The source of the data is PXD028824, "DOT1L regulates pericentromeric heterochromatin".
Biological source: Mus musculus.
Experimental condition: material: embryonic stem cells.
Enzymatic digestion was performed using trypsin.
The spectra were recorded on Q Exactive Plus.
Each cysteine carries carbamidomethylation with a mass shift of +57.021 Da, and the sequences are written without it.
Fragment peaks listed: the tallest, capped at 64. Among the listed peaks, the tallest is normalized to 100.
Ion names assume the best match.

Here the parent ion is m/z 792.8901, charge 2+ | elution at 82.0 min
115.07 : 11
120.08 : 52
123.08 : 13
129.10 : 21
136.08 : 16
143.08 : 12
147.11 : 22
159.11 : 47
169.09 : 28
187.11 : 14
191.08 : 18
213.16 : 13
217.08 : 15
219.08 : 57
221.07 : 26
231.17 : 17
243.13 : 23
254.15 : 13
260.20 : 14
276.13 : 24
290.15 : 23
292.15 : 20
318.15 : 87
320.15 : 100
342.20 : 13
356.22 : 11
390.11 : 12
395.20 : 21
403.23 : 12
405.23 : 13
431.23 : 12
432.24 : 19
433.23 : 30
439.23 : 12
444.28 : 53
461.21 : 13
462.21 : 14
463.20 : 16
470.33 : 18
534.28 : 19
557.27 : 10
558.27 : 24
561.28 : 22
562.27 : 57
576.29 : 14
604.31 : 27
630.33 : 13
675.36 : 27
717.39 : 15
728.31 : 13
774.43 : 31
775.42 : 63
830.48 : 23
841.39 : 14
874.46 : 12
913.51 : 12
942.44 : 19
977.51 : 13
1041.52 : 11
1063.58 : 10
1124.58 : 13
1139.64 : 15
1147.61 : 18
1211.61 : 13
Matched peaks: 147.11 = y1 +K, 260.20 = y2 +L, 444.28 = y4 +PS, 604.31 = y5 +C, 717.39 = y6 +L, 830.48 = y7 +L, 977.51 = y8 +M(+15.99), 1124.58 = y9 +F, 1211.61 = y10 +S, 129.10 = y1-18, 913.51 = y8-64, 1147.61 = y10-64, 120.08 = imm. F
Best candidate: GSTQSFM(+15.99)LLCPSLK (prob. 99%)
Mods: oxidation on M7; Error: -2.0 ppm; Share of listed intensity explained: 20%; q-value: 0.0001; From protein: Pre-rRNA-processing protein TSR1 homolog (Tsr1, Q5SWD9); Neutral mass: 1583.766 Da; Stretches of unproven order: G1-Q4, P11-S12